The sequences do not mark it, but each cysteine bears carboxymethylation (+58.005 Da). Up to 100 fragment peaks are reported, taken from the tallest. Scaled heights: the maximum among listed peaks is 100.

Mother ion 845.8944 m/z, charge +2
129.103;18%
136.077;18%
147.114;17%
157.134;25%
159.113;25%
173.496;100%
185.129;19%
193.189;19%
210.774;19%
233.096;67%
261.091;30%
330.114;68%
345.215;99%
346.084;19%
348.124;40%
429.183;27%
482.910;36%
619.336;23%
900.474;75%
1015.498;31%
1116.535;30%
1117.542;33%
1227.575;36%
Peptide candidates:
#1 CVSVQTDPTDEIPTK [high]
PTMs: only the fixed ones; Formula: C70H115N17O29S; Calculated monoisotopic mass: 1689.7767 Da; Precursor error: -1.5 ppm; Backbone bonds with an ion: 6 of 14; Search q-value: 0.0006; Protein: Protein SON (SON, P18583); Protein positions: 92-106; Species: Homo sapiens; Neutral mass: 1689.774 Da; Order taken from the database: C1-V2, V4-T6, P8-I12, P13-T14
Annotated peaks: [(129.103, "y1-18"), (147.114, "y1"), (233.096, "a2"), (261.091, "b2"), (330.114, "b3-18"), (345.215, "y3"), (348.124, "b3"), (429.183, "b4-18"), (900.474, "y8"), (1015.498, "y9"), (1227.575, "y11-17")]

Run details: The sample under study is from Homo sapiens. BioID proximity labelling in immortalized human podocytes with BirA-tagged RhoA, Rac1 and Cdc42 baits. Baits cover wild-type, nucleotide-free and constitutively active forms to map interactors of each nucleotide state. The proteins had been digested by trypsin. Acquired on Orbitrap Fusion.